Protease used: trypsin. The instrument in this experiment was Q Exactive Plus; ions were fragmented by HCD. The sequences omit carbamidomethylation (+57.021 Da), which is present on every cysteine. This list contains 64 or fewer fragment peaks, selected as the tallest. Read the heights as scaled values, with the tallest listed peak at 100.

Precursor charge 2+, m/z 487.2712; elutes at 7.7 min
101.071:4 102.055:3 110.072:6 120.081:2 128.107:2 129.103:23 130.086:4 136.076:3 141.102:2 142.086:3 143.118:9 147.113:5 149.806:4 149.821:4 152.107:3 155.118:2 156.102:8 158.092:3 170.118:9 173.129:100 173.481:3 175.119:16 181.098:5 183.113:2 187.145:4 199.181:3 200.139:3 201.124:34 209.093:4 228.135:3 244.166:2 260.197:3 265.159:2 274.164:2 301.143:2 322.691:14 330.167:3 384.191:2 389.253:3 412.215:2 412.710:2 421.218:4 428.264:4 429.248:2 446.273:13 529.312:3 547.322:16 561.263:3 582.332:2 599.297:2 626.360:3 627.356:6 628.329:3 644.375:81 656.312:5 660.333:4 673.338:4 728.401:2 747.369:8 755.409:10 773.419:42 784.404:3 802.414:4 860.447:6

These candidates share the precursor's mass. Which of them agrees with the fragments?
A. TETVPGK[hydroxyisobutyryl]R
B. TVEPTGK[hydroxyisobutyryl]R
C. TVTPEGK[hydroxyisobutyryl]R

Choice B (TVEPTGK[hydroxyisobutyryl]R). Matching b and y ions: 3 for A, 10 for B and 5 for C.

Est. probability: 90%
Peak annotations: E immonium = 102.055, y1-NH3 = 158.092, a2 = 173.129, y1 = 175.119, b2-H2O = 183.113, b2 = 201.124, y4-H2O²⁺ = 265.159, y4²⁺ = 274.164, y5²⁺ = 322.691, b3 = 330.167, y2 = 389.253, y3-H2O = 428.264, y3-NH3 = 429.248, y3 = 446.273, y4-H2O = 529.312, y4 = 547.322, y5-H2O = 626.360, y5 = 644.375, y6-H2O = 755.409, y6 = 773.419